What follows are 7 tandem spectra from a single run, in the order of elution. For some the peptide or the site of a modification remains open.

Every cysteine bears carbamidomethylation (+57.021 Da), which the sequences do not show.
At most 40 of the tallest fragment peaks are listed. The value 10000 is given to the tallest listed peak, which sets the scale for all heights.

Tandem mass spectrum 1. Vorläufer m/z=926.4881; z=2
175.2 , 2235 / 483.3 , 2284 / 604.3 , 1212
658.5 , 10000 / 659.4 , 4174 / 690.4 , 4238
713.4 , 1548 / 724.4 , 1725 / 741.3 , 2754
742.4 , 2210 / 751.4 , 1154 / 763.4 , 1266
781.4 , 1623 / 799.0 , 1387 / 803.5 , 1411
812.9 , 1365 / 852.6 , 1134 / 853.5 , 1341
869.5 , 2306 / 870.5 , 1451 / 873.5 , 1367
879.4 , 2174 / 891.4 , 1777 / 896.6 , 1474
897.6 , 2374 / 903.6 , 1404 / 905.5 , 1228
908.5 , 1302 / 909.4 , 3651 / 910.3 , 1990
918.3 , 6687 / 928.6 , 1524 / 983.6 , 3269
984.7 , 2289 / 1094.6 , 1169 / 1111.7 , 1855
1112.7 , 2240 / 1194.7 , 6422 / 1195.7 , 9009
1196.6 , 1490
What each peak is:
175.2 → y(1)
658.5 → y(6)
983.6 → y(9)
1111.7 → y(10)
763.4 → y(13)²⁺
483.3 → b(4)
741.3 → b(6)
869.5 → b(7)
1194.7 → b(10)
1094.6 → y(10)-NH3
724.4 → b(6)-NH3
852.6 → b(7)-NH3
713.4 → a(6)
659.4 → y(6)+i
870.5 → b(7)+i
984.7 → y(9)+i
Top hit: IVNREEQPLDVNQAAR [0.90]
PTMs: none; Intensity explained: 45%

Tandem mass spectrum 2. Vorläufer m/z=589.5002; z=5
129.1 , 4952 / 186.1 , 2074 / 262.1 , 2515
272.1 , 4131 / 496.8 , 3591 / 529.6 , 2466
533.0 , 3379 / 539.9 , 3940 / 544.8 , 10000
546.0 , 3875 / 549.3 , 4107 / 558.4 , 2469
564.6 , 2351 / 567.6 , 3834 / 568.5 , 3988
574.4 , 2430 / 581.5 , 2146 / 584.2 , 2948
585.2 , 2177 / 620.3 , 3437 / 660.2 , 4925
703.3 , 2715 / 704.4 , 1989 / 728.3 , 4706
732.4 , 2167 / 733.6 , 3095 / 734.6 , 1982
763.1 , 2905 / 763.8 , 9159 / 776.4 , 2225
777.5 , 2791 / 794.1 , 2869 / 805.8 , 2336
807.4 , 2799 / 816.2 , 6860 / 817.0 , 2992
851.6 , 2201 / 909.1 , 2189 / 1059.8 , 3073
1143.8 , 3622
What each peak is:
262.1 → y(4)²⁺
620.3 → y(5)
733.6 → y(6)
816.2 → y(14)²⁺
544.8 → y(14)³⁺
851.6 → y(15)²⁺
909.1 → y(16)²⁺
1059.8 → y(19)²⁺
1143.8 → y(21)²⁺
763.1 → y(21)³⁺
805.8 → y(22)³⁺
129.1 → b(2)
186.1 → b(3)
564.6 → b(13)²⁺
Top hit: GAGSEAGKPAAETDAPQHRPAPNIPQFTK [0.90]
PTMs: none; Intensity explained: 37%

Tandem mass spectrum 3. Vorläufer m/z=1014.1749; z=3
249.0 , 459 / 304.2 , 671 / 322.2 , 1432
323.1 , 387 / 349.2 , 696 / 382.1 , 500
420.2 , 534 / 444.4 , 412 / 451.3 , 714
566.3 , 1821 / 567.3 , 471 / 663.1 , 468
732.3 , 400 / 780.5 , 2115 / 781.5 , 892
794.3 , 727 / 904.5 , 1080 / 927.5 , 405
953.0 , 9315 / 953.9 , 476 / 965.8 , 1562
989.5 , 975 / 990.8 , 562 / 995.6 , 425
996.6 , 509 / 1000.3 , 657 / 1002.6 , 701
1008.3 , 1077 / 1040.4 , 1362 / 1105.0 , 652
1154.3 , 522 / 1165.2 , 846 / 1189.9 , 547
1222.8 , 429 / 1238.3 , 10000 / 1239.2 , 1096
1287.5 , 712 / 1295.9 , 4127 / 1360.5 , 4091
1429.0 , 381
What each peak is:
349.2 → y(4)
420.2 → y(5)
996.6 → y(20)²⁺
1040.4 → y(21)²⁺
1105.0 → y(22)²⁺
1154.3 → y(23)²⁺
1238.3 → y(25)²⁺
1295.9 → y(26)²⁺
1360.5 → y(27)²⁺
1429.0 → y(28)²⁺
953.0 → y(28)³⁺
990.8 → y(29)³⁺
322.2 → b(3)
451.3 → b(4)
566.3 → b(5)
965.8 → b(28)³⁺
989.5 → b(29)³⁺
304.2 → b(3)-H2O
1008.3 → parent-H2O³⁺
567.3 → b(5)+i
Top hit: ALHEDPAVESPVRPATRNPQLVGEGASDAG [0.90]
PTMs: none; Intensity explained: 75%

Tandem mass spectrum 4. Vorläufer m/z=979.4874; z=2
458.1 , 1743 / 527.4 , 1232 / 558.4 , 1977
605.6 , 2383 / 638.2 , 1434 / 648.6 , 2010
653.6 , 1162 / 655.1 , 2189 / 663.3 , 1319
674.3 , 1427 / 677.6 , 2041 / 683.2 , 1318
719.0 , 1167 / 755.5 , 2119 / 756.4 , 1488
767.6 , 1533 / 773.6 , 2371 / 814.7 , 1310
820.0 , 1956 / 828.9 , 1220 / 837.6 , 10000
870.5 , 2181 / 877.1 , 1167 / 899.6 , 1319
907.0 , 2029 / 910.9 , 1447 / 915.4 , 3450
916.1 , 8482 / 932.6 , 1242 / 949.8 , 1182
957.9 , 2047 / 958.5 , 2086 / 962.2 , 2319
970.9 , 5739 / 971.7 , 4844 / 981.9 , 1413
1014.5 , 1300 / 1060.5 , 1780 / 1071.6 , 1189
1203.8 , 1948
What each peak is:
605.6 → y(5)
932.6 → y(8)
1203.8 → y(10)
755.5 → b(7)
870.5 → b(8)
970.9 → parent-H2O²⁺
Top hit: GLDTPRDDRPDDLTMIK [0.90]
PTMs: none; Intensity explained: 17%

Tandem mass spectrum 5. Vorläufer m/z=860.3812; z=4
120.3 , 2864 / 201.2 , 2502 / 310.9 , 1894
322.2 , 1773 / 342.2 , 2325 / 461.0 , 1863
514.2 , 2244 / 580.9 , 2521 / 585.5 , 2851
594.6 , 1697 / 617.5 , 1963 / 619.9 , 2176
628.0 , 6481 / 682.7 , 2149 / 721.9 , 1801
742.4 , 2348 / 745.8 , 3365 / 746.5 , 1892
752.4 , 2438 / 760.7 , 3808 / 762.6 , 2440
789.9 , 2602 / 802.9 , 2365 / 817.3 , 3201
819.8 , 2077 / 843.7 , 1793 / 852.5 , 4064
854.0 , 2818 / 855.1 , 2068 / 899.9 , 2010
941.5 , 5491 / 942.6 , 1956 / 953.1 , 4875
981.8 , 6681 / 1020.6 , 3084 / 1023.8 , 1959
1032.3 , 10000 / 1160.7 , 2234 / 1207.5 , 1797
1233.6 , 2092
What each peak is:
802.9 → y(15)²⁺
953.1 → y(19)²⁺
981.8 → y(20)²⁺
1032.3 → y(21)²⁺
201.2 → b(2)
1020.6 → b(9)
514.2 → b(5)-H2O
120.3 → imm(F)
Top hit: EALFAEDDEADAVTGGAATDEKPSESNNEAAADK [0.60]

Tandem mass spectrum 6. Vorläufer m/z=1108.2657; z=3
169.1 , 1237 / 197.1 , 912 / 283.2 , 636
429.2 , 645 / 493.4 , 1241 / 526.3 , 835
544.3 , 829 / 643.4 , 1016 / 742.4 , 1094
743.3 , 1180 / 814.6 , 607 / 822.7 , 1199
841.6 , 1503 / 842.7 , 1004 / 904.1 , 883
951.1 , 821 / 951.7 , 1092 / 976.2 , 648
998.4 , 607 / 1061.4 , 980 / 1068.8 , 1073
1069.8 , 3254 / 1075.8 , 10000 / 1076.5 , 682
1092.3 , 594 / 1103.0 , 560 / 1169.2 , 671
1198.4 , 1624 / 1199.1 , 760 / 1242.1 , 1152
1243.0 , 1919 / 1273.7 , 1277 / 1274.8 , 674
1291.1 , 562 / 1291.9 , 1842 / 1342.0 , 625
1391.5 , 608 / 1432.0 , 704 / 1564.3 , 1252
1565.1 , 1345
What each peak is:
1273.7 → y(12)
822.7 → y(16)²⁺
1068.8 → y(21)²⁺
1198.4 → y(24)²⁺
1242.1 → y(25)²⁺
1291.1 → y(26)²⁺
1564.3 → y(31)²⁺
197.1 → b(2)
544.3 → b(5)
643.4 → b(6)
742.4 → b(7)
841.6 → b(8)
493.4 → b(10)²⁺
526.3 → b(5)-H2O
169.1 → a(2)
429.2 → a(4)
842.7 → b(8)+i
1274.8 → y(12)+i
Top hit: VPPYSVVVSGTTPGKPLPDGTPGPGLYCAVIVK [0.90]
PTMs: only the fixed ones; Intensity explained: 38%

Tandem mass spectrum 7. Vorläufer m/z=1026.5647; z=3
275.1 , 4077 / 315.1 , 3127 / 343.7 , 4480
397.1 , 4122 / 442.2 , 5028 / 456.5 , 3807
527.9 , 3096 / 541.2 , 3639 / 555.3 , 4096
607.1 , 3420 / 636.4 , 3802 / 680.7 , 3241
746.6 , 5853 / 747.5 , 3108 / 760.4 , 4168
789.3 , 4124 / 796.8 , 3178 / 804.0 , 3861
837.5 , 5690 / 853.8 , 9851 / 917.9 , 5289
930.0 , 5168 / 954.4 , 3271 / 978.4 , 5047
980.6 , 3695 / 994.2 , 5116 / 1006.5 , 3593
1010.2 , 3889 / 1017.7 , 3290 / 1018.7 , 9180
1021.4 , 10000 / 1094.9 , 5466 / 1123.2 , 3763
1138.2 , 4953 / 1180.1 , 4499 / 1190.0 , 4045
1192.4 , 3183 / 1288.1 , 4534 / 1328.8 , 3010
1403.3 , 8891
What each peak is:
275.1 → y(3)
978.4 → y(10)
1021.4 → y(20)²⁺
917.9 → y(26)³⁺
442.2 → b(4)
555.3 → b(5)
746.6 → b(13)²⁺
853.8 → b(15)²⁺
994.2 → b(18)²⁺
Top hit: LRGDLPERVDLLNITPLALSGLSETEAGK [0.90]
PTMs: none; Intensity explained: 29%

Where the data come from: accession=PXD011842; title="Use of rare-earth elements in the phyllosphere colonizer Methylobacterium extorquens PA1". The material is from Methylorubrum extorquens PA1. Experimental condition: strain: PA1; material: bacterial cells. The protein sample was treated with trypsin for digestion. Precursors were fragmented using HCD; instrument: Orbitrap Fusion. Low-resolution MS/MS; allow 0.5 m/z on fragment masses.